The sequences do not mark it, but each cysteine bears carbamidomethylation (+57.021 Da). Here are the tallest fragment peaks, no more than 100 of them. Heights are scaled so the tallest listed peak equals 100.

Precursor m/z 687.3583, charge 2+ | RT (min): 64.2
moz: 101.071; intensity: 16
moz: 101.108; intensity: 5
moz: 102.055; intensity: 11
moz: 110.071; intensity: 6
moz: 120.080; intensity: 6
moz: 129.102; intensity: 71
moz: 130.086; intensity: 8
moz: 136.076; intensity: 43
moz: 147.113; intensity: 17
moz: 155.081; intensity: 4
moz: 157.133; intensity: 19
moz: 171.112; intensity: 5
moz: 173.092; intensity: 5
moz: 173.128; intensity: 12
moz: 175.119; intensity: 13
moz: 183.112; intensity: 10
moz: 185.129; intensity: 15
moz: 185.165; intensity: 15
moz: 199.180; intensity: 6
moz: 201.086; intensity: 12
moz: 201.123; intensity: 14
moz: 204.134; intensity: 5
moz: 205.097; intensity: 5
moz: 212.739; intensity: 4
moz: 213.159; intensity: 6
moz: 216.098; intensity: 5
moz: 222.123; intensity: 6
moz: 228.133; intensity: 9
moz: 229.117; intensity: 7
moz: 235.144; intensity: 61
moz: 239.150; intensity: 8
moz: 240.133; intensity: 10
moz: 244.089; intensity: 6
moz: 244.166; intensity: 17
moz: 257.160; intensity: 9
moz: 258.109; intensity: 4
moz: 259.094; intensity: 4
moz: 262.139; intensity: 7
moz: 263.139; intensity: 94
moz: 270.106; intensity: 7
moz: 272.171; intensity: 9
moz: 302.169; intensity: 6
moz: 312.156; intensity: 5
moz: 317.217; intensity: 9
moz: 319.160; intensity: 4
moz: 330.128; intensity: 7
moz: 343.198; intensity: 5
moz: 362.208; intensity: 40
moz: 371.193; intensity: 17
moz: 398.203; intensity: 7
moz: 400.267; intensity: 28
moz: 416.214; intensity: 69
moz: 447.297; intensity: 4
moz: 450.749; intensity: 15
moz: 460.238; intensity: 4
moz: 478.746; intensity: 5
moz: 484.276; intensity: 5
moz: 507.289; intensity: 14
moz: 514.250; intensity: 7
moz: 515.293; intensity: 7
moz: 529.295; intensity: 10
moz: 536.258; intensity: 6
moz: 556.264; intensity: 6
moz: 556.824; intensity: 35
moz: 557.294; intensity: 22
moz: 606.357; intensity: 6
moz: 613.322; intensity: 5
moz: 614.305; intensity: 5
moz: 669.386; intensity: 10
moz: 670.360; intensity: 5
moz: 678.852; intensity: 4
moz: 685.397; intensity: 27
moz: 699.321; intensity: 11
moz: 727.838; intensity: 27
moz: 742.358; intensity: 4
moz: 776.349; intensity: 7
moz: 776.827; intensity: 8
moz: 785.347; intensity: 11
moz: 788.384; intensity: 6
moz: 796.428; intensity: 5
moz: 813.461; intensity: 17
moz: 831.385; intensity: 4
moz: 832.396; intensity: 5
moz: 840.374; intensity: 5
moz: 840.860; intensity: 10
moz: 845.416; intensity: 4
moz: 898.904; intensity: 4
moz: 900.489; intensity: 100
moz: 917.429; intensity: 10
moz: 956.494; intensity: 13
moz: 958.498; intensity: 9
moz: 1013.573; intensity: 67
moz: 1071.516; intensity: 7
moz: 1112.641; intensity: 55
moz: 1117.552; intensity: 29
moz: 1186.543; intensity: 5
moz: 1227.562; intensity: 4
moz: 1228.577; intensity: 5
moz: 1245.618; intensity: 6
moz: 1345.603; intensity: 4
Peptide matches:
#1 KQSIEMQLPGDK (99%)
Calculated monoisotopic mass: 1372.7021 Da
Protein: Sucrase-isomaltase, intestinal (Mgam, A0A571BF69)
Location: 773-784
Species: Mus musculus
Residues whose order the peaks leave open: S3-I4, M6-Q7
Assigned peaks:
101.071: Q immonium
101.108: a1
102.055: E immonium
129.102: y1-H2O
130.086: y1-NH3
147.113: y1
239.150: b2-H2O
240.133: b2-NH3
257.160: b2
262.139: y2
319.160: y3
398.203: y4-H2O
416.214: y4
529.295: y5
614.305: b11^2
788.384: y7
845.416: b7
917.429: y8
958.498: b8
1117.552: y10
1228.577: y11-NH3
1245.618: y11
Apparently also in the isolation window: YVVISQGLDKPR, 2+, precursor 687.89. Ions: y1 175.119, b2 263.139, y2 272.171, b3 362.208, y3 400.267, y4 515.293, y6 685.397, y8 900.489, y9 1013.573, y10 1112.641

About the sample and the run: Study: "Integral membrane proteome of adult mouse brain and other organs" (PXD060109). The material is from Mus musculus. Sample conditions: genotype: wild type; material: intestine; extract: integral membrane fraction (carbonate-extracted); time: adult. Digest: trypsin.